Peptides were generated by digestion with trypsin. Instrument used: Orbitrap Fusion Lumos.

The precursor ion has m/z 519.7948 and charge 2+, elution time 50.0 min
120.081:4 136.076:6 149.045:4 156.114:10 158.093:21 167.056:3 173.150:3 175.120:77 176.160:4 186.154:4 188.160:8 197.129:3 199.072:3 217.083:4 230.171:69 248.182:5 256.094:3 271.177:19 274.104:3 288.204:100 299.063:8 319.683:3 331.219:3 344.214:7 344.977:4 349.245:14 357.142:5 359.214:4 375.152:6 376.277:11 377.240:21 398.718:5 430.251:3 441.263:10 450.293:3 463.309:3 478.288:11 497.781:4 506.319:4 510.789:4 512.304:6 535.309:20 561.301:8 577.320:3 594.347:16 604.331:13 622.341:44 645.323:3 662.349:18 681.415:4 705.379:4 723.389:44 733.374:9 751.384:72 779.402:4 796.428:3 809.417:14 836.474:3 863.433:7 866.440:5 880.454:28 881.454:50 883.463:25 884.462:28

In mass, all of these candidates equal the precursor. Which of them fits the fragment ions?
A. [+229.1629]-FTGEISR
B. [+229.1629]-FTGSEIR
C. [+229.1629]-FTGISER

B, peptide [+229.1629]-FTGSEIR.

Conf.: 0.99
Peak assignments: y1 (175.120); y2 (288.204); y5 (561.301); y6 (662.349); b1 (377.240); b2 (478.288); b3 (535.309); b4 (622.341); b5 (751.384); y1-17 (158.093); y2-17 (271.177); y6-17 (645.323); b4-18 (604.331); b5-18 (733.374); a1 (349.245); a2 (450.293); a4 (594.347); a5 (723.389); prec-18^2 (510.789); int. SE-18 (199.072); int. SE (217.083); int. GSE-18 (256.094); int. GSE (274.104); int. TGSE (375.152); imm(F) (120.081); tag ion (230.171)